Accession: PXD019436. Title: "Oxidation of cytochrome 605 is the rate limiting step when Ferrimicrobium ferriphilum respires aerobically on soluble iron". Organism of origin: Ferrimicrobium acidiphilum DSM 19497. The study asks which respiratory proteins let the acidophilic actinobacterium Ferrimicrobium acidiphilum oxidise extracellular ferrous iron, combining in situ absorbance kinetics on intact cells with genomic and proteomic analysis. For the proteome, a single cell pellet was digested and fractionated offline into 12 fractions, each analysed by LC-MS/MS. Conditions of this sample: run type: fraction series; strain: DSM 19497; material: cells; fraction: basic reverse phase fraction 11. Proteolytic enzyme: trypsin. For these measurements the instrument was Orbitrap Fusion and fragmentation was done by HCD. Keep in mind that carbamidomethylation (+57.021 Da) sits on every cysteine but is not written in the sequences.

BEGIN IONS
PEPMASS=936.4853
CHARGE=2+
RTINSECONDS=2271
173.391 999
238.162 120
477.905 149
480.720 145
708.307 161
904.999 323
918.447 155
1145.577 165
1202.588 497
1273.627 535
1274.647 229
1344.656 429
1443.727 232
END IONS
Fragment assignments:
mz,ion
1145.577,y12
1202.588,y13
1273.627,y14
1344.656,y15
1443.727,y16
Ranked matches: {"VESIVAAGGGSLGEGAVWGR": "90%"}
Modified residues: none | Chemical formula: C81H130N24O27 | Error: +1.2 ppm | Share of listed intensity explained: 45% | Protein match: Small ribosomal subunit protein bS6 (rpsF, A0A0D8FV68) | Residues: 36-55 | Observed mass: 1870.956 Da